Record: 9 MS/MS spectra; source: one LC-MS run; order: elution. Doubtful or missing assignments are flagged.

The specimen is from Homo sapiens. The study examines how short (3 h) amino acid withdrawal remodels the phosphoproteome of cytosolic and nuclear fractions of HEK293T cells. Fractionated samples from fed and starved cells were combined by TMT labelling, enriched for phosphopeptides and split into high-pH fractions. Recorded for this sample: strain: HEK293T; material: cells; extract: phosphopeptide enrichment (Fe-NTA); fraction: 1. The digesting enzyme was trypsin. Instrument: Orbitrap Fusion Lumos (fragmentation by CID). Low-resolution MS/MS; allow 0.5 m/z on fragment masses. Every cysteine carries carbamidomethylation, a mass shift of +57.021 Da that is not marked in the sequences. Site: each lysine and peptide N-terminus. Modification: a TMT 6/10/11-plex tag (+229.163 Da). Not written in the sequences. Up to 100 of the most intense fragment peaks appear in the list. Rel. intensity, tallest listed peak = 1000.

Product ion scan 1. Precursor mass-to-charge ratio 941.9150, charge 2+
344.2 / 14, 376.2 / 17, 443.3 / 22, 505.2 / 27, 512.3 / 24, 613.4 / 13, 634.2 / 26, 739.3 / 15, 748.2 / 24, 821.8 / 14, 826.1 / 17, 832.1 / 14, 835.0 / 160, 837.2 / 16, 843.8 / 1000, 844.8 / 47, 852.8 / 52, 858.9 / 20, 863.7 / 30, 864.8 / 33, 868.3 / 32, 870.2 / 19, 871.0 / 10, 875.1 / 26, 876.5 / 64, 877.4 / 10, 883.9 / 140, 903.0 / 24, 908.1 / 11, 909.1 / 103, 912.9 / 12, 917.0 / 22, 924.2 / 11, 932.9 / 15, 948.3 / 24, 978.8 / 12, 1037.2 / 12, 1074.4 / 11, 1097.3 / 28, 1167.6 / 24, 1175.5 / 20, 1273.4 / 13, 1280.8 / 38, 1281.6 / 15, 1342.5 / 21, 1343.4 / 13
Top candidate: NVS(+79.97)TGS(+79.97)AENEEK
Conf.: 85%
Modifications: phosphorylation on S3 and phosphorylation on S6
Molecular formula: C65[13C]8H123N17[15N]2O34P2
Theoretical neutral mass: 1881.8164 Da
Mass error: -0.5 ppm
Measured neutral mass: 1881.815 Da
Peak identities: b(2) 443.3, y(2) 505.2, b(3)-H3PO4 512.3, y(3) 634.2, y(4) 748.2, b(6)-H3PO4 837.2, y(6) 948.3, y(8)-H3PO4 1074.4, y(7)-H2O 1097.3, y(9)-H3PO4 1175.5, y(10)-H3PO4 1342.5, y(10)-H3PO4 M+1 1343.4

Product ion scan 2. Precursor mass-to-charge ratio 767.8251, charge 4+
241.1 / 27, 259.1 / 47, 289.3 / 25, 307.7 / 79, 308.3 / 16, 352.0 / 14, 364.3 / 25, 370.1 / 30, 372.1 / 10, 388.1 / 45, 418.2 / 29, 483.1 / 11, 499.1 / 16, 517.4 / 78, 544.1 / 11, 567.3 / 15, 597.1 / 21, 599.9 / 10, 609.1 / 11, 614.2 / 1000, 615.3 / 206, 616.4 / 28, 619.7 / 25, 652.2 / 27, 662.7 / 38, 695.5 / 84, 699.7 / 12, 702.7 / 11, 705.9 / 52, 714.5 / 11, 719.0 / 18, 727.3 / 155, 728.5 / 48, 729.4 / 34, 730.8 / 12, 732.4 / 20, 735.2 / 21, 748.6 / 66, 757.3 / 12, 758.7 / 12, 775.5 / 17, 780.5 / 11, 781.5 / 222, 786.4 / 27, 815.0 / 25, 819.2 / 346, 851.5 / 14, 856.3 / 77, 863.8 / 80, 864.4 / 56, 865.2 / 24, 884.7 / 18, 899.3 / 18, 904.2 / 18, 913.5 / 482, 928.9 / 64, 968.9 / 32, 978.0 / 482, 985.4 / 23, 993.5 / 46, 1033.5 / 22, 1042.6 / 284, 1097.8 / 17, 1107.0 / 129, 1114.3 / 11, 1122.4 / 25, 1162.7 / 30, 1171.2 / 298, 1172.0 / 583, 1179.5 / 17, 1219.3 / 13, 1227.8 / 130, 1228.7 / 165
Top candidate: SQTTTERDS(+79.97)DT(+79.97)DVEEEELPVENR
Conf.: 80%
Alternatives: S(+79.97)QT(+79.97)TTERDSDTDVEEEELPVENR, 5%
Measured neutral mass: 3067.271 Da
Peak identities for the leading candidate: y(4)^2 259.1, y(5)^2 307.7, y(6)^2 364.3, y(3) 418.2, y(5) 614.2, y(5) M+1 615.3, y(6) 727.3, y(6) M+1 728.5, b(12)-H3PO4^2 815.0, y(7) 856.3, b(12)^2 863.8, b(13)-H3PO4^2 864.4, b(13)^2 913.5, b(14)-H3PO4^2 928.9, b(14)^2 978.0, y(8) 985.4, b(15)-H3PO4^2 993.5, b(7) 1033.5, b(15)^2 1042.6, b(16)^2 1107.0, b(17)-H3PO4^2 1122.4, b(17)^2 1171.2, b(18)^2 or b(19)-H3PO4^2 1227.8

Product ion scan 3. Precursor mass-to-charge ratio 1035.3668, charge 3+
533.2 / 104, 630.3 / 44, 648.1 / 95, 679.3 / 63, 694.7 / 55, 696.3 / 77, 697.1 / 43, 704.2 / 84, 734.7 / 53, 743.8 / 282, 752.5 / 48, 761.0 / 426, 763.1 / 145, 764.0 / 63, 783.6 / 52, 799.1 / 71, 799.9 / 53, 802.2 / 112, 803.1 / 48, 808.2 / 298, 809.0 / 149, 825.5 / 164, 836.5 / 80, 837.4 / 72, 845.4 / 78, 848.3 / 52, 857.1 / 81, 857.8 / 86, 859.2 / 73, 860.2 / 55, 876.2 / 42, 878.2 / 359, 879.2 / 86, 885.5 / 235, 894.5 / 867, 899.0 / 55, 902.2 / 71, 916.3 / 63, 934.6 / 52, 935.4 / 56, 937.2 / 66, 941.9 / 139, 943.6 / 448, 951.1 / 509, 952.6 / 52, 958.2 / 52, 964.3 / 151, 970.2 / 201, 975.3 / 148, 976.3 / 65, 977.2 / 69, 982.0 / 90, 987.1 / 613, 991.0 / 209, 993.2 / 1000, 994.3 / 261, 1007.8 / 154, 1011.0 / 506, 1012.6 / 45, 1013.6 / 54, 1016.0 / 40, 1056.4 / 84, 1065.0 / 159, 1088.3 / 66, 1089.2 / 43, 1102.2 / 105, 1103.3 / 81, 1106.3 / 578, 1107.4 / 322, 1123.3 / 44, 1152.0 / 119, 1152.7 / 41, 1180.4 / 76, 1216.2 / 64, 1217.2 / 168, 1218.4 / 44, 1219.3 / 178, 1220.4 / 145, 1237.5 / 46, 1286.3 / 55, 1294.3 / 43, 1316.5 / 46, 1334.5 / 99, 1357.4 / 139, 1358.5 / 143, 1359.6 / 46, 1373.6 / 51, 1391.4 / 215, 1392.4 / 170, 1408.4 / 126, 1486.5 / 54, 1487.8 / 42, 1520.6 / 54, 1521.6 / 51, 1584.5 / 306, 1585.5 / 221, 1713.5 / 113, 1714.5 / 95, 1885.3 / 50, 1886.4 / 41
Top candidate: M(+15.99)ES(+79.97)EGGADDS(+79.97)AEEGDLLDDDDNEDR
Conf.: 99%
Modifications: oxidation on M1, phosphorylation on S3 and phosphorylation on S10
Molecular formula: C110[13C]4H177N30[15N]O64P2S
Theoretical neutral mass: 3103.0849 Da
Mass error: -2.0 ppm
Measured neutral mass: 3103.079 Da
Peak identities: y(4) 533.2, y(5) 648.1, y(12)^2 696.3, b(4)-H3PO4 704.2, b(12)-H3PO4^2 743.8, y(13)^2 761.0, y(6) 763.1, y(6) M+1 764.0, b(4) 802.2, b(4) M+1 803.1, b(13)-H3PO4^2 808.2, y(14)^2 825.5, b(13)-H2O^2 848.3, b(13)^2 857.8, b(5) 859.2, y(7) 878.2, y(7) M+1 879.2, b(14)^2 885.5, b(15)-H3PO4^2 894.5, b(6) 916.3, b(15)^2 943.6, b(16)-H3PO4^2 951.1, y(8)-H2O 975.3, b(7) 987.1, b(16)-H2O^2 991.0, y(8) 993.2, y(8) M+1 994.3, b(17)-H3PO4^2 1007.8, b(17)^2 1056.4, b(18)-H3PO4^2 1065.0, y(9)-H2O 1088.3, b(8) 1102.2, b(8) M+1 1103.3, y(9) 1106.3, y(9) M+1 1107.4, y(20)^2 1123.3, y(21)^2 1152.0, y(22)^2 1216.2, b(9) 1217.2, b(9) M+1 1218.4, y(10) 1219.3, y(10) M+1 1220.4, b(21)-H3PO4^2 1237.5, b(22)-H3PO4^2 1294.3, y(11) 1334.5, b(11)-H3PO4 1357.4, y(12) 1391.4, y(12) M+1 1392.4, b(23)^2 1408.4, b(12)-H3PO4 1486.5, y(13) 1520.6, y(13) M+1 1521.6, b(12) 1584.5, b(12) M+1 1585.5, b(13) 1713.5, b(13) M+1 1714.5, b(15) 1885.3, b(15) M+1 1886.4

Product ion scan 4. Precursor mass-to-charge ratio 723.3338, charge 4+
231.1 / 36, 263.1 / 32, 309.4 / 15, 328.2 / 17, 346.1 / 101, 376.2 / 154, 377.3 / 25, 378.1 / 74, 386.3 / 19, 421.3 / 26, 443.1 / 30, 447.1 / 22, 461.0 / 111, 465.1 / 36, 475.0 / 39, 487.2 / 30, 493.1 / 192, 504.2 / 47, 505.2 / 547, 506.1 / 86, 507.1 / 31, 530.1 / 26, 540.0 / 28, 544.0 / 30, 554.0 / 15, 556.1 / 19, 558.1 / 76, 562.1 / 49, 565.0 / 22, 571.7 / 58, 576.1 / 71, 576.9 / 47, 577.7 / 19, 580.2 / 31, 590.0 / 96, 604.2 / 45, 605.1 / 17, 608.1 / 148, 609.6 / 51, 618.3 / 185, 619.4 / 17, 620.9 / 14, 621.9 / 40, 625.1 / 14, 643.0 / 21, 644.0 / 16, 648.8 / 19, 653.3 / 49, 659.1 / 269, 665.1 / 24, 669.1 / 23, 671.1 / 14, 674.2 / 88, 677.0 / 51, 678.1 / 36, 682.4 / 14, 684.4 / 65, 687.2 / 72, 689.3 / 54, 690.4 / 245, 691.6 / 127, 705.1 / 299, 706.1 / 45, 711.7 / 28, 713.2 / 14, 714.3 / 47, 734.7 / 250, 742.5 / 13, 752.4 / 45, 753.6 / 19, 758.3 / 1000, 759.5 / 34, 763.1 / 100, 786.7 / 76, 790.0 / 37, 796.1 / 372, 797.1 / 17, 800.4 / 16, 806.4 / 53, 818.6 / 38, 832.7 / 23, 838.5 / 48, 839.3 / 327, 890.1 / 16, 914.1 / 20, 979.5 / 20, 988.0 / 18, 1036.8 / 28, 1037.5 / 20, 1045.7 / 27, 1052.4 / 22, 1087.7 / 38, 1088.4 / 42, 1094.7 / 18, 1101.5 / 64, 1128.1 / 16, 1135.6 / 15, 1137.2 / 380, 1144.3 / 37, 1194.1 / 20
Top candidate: RES(+79.97)VASGDDRAEEDMDEAIEK
Conf.: 55%
Alternatives: RESVAS(+79.97)GDDRAEEDMDEAIEK, 45%
Measured neutral mass: 2889.306 Da
Peak identities for the leading candidate: y(1) 376.2, y(1) M+1 377.3, b(6)-H3PO4^2 421.3, y(2) 505.2, y(2) M+1 506.1, y(3) 618.3, y(3) M+1 619.4, b(10)-H3PO4^2 643.0, b(16)-H3PO4^3 659.1, y(4) 689.3, b(17)^3 734.7, b(18)^3 758.3, b(19)^3 796.1, y(5) 818.6, b(20)^3 839.3, b(17)-H3PO4^2 1052.4, b(17)^2 1101.5, b(18)^2 1137.2

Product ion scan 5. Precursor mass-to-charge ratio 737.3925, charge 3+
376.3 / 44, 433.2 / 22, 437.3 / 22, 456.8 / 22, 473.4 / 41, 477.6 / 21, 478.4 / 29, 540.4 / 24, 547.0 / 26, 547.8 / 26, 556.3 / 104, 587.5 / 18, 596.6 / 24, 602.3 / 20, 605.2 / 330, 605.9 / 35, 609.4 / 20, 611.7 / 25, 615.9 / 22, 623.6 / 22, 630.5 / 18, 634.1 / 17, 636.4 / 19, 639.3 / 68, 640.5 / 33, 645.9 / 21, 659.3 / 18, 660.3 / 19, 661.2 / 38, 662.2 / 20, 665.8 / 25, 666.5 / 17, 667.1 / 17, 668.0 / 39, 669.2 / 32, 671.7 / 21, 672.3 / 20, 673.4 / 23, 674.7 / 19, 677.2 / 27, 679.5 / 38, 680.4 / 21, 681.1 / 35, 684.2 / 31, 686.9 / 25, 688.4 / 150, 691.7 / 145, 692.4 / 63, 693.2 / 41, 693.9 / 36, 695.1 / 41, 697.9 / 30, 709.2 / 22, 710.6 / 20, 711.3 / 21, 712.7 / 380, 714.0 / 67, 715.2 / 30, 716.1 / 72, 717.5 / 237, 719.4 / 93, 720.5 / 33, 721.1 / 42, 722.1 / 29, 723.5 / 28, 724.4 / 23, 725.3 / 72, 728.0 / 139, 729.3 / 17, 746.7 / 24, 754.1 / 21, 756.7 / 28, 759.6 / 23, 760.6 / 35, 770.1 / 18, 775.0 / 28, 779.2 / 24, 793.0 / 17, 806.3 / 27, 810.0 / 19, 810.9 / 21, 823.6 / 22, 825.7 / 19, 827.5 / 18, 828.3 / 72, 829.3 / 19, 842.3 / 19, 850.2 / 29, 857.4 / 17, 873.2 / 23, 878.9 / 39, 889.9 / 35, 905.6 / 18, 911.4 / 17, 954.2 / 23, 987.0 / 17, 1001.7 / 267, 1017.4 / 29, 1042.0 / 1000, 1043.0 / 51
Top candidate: TLAGMGLQPGNIS(+79.97)PTSK
Conf.: 80%
Alternatives: TLAGMGLQPGNISPTS(+79.97)K, 10%; TLAGMGLQPGNISPT(+79.97)SK, 5%
Measured neutral mass: 2209.156 Da
Peak identities for the leading candidate: y(1) 376.3, y(9)-H3PO4^2 556.3, y(9)^2 605.2, b(12)^2 691.7, b(8) 1001.7

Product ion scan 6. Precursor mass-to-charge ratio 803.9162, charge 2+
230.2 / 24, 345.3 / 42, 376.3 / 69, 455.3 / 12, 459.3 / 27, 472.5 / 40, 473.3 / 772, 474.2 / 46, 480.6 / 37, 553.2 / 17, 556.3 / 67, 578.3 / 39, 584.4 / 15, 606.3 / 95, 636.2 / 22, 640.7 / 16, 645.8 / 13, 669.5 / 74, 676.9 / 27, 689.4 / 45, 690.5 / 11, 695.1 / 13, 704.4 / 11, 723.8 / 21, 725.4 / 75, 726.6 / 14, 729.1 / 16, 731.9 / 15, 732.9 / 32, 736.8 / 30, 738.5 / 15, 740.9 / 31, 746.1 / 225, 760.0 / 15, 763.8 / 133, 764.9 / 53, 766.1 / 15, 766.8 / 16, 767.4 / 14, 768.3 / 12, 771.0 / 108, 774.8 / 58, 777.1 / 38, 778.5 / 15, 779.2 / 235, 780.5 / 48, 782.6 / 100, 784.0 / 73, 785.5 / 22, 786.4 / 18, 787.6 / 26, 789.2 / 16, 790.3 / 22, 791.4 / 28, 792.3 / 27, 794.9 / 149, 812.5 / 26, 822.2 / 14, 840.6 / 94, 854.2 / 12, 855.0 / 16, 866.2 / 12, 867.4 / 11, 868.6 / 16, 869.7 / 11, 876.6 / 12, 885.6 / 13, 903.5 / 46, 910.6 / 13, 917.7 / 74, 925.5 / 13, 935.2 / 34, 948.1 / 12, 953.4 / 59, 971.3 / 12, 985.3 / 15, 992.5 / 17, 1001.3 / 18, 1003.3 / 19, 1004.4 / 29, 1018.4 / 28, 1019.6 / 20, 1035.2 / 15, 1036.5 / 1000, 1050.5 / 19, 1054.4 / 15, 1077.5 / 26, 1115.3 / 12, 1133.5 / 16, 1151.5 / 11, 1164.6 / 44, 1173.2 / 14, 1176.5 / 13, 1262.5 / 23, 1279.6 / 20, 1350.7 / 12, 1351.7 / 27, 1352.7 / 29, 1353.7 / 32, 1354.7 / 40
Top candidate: DNFFSLT(+79.97)PK
Conf.: 99%
Modifications: phosphorylation on T7
Molecular formula: C66[13C]8H114N13[15N]2O22P
Theoretical neutral mass: 1605.8210 Da
Mass error: -1.9 ppm
Measured neutral mass: 1605.818 Da
Peak identities: b(1) 345.3, y(1) 376.3, b(2) 459.3, y(2) 473.3, y(2) M+1 474.2, y(3)-H3PO4 556.3, a(3) 578.3, b(3) 606.3, y(4)-H3PO4 669.5, a(4) 725.4, precursor-H2O^2 794.9, a(5) 812.5, b(5) 840.6, y(6)-H3PO4 903.5, b(6) 953.4, b(7)-H3PO4 1036.5, y(8)-H3PO4 1164.6, y(8) 1262.5

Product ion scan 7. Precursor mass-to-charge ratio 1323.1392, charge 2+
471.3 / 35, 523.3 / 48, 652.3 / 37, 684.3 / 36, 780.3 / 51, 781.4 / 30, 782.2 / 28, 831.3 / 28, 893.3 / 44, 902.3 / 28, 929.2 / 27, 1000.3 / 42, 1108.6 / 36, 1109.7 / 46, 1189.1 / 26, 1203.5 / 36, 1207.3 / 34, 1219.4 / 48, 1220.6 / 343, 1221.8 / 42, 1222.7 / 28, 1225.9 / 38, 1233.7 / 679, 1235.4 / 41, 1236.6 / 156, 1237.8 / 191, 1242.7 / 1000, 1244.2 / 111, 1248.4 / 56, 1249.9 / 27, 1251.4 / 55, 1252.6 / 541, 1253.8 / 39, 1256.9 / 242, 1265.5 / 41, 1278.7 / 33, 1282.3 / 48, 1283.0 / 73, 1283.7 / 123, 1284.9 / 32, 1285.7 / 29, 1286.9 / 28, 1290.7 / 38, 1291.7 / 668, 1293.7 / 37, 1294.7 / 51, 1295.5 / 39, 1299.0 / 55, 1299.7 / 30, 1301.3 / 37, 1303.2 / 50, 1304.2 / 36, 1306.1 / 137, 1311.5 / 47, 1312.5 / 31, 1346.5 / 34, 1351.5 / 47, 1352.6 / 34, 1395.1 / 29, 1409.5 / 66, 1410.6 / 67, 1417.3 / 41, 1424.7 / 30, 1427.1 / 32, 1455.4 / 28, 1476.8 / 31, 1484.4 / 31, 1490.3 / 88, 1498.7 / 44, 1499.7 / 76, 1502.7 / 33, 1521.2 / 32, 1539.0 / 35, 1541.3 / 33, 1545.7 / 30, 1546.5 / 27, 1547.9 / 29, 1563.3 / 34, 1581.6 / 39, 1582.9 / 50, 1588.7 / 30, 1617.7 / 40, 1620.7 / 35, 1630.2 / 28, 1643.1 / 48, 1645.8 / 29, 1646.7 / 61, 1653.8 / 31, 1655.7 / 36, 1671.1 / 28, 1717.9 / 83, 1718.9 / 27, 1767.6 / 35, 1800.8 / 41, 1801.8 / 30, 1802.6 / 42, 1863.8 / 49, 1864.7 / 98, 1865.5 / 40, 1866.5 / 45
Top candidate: ATS(+79.97)NVFAM(+15.99)FDQSQIQEFK
Conf.: 60%
Alternatives: AT(+79.97)SNVFAM(+15.99)FDQSQIQEFK, 25%
Measured neutral mass: 2644.264 Da
Peak identities for the leading candidate: b(3)-H3PO4 471.3, y(2) 523.3, y(3) 652.3, b(5)-H3PO4 684.3, y(4) 780.3, y(4) M+1 781.4, b(6)-H3PO4 831.3, b(7)-H3PO4 902.3, b(6) 929.2, b(7) 1000.3, y(7) 1108.6, y(8) 1236.6, b(9) 1294.7, b(9) M+1 1295.5, b(10)-H3PO4 1311.5, b(10)-H3PO4 M+1 1312.5, y(9) 1351.5, y(9) M+1 1352.6, b(10) 1409.5, b(10) M+1 1410.6, y(10) 1498.7, y(11) 1645.8, y(13) 1863.8

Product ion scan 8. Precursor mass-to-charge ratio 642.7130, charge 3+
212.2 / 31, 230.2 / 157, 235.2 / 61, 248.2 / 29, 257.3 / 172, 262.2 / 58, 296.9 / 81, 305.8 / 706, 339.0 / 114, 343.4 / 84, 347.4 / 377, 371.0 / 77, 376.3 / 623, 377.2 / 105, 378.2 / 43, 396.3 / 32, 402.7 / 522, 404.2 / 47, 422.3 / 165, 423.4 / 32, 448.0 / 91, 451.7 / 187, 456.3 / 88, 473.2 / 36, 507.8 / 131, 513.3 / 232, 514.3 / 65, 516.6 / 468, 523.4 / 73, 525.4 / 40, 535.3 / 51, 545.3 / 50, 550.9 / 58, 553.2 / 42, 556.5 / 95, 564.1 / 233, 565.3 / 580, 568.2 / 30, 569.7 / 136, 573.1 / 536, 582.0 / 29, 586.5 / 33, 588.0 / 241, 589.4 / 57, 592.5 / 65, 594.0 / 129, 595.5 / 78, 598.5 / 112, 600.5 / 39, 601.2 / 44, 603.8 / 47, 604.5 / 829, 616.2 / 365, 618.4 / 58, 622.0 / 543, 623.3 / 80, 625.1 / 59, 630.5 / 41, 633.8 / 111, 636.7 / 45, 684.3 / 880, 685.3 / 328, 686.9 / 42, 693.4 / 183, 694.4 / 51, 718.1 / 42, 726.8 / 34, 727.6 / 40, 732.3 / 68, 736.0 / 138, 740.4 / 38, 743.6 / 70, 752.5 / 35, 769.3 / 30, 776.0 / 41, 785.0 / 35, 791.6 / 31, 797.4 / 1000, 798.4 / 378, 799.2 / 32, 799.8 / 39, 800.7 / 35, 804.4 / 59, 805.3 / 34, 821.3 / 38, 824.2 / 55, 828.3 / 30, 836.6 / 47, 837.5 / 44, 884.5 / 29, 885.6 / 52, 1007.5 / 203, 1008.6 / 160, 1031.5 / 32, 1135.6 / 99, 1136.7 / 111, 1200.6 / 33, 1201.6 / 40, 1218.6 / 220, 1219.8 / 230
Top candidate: LLLDIPLQT(+79.97)PHK
Conf.: 99%
Modifications: phosphorylation on T9
Molecular formula: C81[13C]8H151N18[15N]2O24P
Theoretical neutral mass: 1925.1157 Da
Mass error: +0.8 ppm
Measured neutral mass: 1925.117 Da
Peak identities: y(2)^2 257.3, y(3)^2 305.8, y(4)-H3PO4^2 347.4, y(1) 376.3, y(1) M+1 377.2, b(6)^2 448.0, b(2) 456.3, y(6)-H2O^2 507.8, y(2) 513.3, y(2) M+1 514.3, y(6)^2 516.6, y(7)^2 565.3, y(8)^2 622.0, b(4) 684.3, b(4) M+1 685.3, y(10)-H3PO4^2 686.9, y(4)-H3PO4 693.4, y(4)-H3PO4 M+1 694.4, y(10)^2 736.0, b(11)^2 776.0, b(5) 797.4, b(5) M+1 798.4, y(5)-H3PO4 821.3, b(7) 1007.5, b(7) M+1 1008.6, y(7)-H3PO4 1031.5, b(8) 1135.6, b(9)-H3PO4 1218.6

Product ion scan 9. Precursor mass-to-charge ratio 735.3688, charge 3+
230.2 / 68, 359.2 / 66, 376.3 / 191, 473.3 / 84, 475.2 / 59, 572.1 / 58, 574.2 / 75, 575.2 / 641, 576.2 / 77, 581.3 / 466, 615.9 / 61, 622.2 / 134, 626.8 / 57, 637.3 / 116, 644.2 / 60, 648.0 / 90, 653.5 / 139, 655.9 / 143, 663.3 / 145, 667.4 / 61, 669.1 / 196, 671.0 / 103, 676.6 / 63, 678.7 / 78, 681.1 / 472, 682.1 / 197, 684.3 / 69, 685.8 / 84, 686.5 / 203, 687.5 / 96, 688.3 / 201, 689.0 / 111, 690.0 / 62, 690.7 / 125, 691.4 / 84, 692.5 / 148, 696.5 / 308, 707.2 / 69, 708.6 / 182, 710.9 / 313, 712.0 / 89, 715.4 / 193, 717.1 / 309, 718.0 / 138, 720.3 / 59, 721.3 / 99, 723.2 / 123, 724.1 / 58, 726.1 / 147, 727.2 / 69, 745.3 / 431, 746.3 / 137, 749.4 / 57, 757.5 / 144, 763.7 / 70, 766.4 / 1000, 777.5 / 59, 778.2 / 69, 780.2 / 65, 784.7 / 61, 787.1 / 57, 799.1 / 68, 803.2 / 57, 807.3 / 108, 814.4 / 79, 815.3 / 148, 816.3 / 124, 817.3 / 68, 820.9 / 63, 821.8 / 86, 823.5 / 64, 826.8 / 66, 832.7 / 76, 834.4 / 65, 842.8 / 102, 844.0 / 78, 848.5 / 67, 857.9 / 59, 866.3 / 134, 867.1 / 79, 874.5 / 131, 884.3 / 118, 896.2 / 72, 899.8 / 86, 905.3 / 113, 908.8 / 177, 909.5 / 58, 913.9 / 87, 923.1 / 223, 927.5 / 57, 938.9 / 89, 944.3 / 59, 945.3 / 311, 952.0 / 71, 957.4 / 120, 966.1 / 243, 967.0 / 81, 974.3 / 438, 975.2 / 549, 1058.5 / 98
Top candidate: ETDLQELFRPFGS(+79.97)ISR
Conf.: 75%
Alternatives: ETDLQELFRPFGSIS(+79.97)R, 25%
Measured neutral mass: 2203.085 Da
Peak identities for the leading candidate: b(1) 359.2, b(3) 575.2, b(3) M+1 576.2, y(10)-H3PO4^2 581.3, b(9)^2 681.1, b(4) 688.3, y(7)-H3PO4 745.3, y(13)-H3PO4^2 766.4, y(13)^2 815.3, b(13)-H3PO4^2 866.3, y(15)-H3PO4^2 874.5, b(14)-H3PO4^2 923.1, b(6) 945.3, b(7) 1058.5